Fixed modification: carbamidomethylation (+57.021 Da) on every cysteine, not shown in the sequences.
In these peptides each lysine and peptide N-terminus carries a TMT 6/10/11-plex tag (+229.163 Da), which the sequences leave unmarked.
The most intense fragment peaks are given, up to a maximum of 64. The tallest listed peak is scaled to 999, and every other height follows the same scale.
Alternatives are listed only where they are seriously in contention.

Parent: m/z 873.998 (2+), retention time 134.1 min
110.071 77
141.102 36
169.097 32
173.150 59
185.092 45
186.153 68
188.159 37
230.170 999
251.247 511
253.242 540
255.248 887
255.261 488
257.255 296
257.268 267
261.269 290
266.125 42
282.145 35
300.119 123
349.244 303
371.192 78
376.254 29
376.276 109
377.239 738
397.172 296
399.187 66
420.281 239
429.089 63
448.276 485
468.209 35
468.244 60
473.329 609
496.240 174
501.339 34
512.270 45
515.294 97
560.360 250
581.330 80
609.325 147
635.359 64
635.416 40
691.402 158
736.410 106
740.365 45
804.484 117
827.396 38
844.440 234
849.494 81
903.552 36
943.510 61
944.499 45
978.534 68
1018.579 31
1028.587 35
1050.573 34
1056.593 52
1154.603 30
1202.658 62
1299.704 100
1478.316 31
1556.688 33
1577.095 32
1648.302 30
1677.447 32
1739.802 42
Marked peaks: y1 +K = 376.276, y2 +P = 473.329, y3 +S = 560.360, y4 +M = 691.402, y5 +L = 804.484, y6 +V = 903.552, y7 +D = 1018.579, y9 +PS = 1202.658, b1 +F = 377.239, b2 +A = 448.276, b6 = 844.440, b7 +V = 943.510, b8 +L = 1056.593, a1 = 349.244, a2 = 420.281, internal-PPS = 282.145, internal-PSD = 300.119, internal-PPSD = 397.172, internal-PSDV = 399.187, internal-PPSDV = 496.240, internal-PSDVL = 512.270, internal-PPSDVL = 609.325, tag ion = 230.170
Call: FAPPSDVLMSPK (confidence 0.99)
Modifications: only the fixed ones; Formula: C75[13C]8H133N15[15N]2O21S; Calculated monoisotopic mass: 1745.9792 Da; Cleavages seen: 10 of 11; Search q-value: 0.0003; Stretches of unproven order: P4-S5

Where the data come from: The sample was obtained from Cyprinodon variegatus. Recorded for this sample: run type: fraction series; material: liver; sex: male; TMT mix: 5 ethinyl estradiol 100 ng/L pools and 5 solvent control (DMSO) pools; time: 7 days exposure. Protease for the digest: trypsin. Measured on LTQ Orbitrap Elite.